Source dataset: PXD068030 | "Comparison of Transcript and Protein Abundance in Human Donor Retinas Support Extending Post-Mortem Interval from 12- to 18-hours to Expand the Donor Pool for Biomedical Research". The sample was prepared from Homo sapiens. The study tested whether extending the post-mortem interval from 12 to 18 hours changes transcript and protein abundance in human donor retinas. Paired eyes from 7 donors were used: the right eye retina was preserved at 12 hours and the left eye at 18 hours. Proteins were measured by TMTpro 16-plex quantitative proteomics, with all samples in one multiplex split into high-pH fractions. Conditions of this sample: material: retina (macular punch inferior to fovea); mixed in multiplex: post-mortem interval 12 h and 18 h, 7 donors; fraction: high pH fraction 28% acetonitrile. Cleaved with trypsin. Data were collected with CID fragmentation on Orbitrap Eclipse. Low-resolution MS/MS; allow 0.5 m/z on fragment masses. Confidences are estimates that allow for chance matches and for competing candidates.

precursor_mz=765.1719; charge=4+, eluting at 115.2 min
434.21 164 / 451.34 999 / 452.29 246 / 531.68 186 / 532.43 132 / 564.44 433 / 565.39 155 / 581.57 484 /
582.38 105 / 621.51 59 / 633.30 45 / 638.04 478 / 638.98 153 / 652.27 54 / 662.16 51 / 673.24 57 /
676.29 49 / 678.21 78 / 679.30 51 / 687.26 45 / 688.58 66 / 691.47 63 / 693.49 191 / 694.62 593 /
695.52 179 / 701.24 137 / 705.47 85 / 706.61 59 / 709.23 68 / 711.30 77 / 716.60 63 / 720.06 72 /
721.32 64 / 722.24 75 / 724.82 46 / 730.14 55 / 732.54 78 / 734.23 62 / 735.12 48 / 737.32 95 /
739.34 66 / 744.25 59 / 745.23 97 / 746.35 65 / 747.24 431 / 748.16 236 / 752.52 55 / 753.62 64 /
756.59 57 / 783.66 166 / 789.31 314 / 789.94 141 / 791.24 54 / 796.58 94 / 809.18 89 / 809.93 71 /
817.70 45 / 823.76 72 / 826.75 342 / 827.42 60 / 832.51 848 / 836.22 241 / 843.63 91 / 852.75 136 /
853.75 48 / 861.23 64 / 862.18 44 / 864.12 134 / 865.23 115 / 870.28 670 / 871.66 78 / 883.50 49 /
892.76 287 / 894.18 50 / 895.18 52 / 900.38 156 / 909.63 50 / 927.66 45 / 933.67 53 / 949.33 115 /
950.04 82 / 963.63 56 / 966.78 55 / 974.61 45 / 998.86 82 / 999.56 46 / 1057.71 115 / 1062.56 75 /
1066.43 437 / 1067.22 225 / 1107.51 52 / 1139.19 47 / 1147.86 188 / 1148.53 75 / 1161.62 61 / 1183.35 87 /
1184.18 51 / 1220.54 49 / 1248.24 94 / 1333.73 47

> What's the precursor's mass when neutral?
3056.658 Da, found by subtracting 1.00728 from the m/z and multiplying the difference by 4.

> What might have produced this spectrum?
[+304.2071]-EPGLFDVVIINDSLDQAYAELK[+304.2071] (99%)

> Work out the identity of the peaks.
434.21 -> b1; 451.34 -> y1; 452.29 -> y1 13C; 564.44 -> y2; 565.39 -> y2 13C; 581.57 -> b8²⁺; 638.04 -> b9²⁺; 693.49 -> y3; 694.62 -> b10²⁺; 809.18 -> b12²⁺; 836.22 -> y12²⁺; 843.63 -> b13-H2O²⁺; 852.75 -> b13²⁺; 892.76 -> y13²⁺; 927.66 -> y5; 949.33 -> y14²⁺; 963.63 -> b6; 998.86 -> y15²⁺; 1062.56 -> b7; 1066.43 -> b17²⁺; 1147.86 -> b18²⁺; 1161.62 -> b8; 1183.35 -> b19²⁺

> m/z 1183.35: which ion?
Identity of m/z 1183.35: b19²⁺ - the first 19 residues (EPGLFDVVIINDSLDQAYA), charge 2+.